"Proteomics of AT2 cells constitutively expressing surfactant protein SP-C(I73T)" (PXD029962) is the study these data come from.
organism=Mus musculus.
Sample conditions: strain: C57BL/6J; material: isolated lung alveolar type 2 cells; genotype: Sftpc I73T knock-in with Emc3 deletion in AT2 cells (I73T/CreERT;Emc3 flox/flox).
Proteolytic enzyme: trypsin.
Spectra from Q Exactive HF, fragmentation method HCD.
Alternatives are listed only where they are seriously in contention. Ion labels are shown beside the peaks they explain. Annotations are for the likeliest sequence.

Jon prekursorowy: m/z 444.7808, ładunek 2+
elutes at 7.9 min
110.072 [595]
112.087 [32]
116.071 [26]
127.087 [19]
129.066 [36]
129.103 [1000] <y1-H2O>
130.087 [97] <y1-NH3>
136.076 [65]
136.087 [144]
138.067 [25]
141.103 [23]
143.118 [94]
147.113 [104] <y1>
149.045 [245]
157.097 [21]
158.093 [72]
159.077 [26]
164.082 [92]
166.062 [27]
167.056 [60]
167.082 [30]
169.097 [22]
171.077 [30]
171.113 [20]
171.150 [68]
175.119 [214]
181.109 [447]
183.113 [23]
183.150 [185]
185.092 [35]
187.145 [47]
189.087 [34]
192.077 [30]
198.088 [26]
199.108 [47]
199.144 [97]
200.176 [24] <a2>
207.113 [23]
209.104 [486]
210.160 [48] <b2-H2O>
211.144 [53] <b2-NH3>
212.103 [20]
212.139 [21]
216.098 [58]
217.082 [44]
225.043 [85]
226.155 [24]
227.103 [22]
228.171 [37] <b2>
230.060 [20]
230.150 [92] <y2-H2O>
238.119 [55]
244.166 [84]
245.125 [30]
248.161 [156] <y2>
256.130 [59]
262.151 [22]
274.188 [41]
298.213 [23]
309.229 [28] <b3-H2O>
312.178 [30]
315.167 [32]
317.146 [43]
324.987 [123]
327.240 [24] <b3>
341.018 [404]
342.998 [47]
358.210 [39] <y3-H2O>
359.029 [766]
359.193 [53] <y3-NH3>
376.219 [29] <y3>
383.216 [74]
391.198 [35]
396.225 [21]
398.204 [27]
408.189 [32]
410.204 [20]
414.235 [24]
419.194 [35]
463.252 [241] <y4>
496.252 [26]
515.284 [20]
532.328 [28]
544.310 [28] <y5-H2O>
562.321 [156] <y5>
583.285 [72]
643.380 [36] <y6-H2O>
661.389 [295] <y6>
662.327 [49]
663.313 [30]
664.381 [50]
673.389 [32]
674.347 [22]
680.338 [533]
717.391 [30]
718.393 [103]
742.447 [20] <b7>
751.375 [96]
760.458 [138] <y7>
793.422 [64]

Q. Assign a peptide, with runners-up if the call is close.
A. KVVVSQTK
How sure: confident, 99%
Other contenders: -
Likely interfering peptide: HAPSAYSR [z=2] - 175.119 y1, 209.104 b2, 262.151 y2, 496.252 y4, 583.285 y5, 680.338 y6, 751.375 y7